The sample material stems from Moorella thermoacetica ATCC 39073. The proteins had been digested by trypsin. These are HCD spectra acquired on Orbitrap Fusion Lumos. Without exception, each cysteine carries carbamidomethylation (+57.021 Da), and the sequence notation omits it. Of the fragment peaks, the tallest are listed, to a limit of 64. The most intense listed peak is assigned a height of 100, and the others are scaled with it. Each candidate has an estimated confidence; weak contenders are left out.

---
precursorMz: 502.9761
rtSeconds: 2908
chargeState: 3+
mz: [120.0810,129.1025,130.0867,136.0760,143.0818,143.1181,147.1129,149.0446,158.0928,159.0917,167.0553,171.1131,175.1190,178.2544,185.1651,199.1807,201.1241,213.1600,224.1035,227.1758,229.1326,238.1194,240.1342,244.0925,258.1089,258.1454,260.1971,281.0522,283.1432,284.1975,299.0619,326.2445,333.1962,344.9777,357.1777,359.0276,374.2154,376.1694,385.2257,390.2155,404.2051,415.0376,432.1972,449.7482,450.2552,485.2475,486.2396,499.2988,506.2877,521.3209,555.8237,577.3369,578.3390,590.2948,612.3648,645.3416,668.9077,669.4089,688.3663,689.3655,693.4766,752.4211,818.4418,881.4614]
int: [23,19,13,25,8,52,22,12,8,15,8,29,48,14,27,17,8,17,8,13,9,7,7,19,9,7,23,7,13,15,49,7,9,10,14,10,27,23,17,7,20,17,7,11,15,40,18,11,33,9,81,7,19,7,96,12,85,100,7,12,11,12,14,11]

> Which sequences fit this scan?
AVILVLEGGRPVQR (secure, 99%)

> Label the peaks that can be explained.
175.1190 -> y1, 499.2988 -> y4, 385.2257 -> y7++, 449.7482 -> y8++, 506.2877 -> y9++, 555.8237 -> y10++, 612.3648 -> y11++, 668.9077 -> y12++, 171.1131 -> b2, 284.1975 -> b3, 158.0928 -> y1-NH3, 752.4211 -> y7-NH3, 881.4614 -> y8-NH3, 143.1181 -> a2, 244.0925 -> internal EGG, 326.2445 -> internal VIL, 357.1777 -> internal LEGG, 669.4089 -> y12++ 13C

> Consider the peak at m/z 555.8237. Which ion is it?
The ion y10++ gives the peak at m/z 555.8237; it corresponds to the last 10 residues (VLEGGRPVQR), charge 2+.

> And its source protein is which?
Secretion protein HlyD (Moth_2355, Q2RFZ9), residues 427 to 440; the same sequence is also encoded elsewhere (other genes: 2).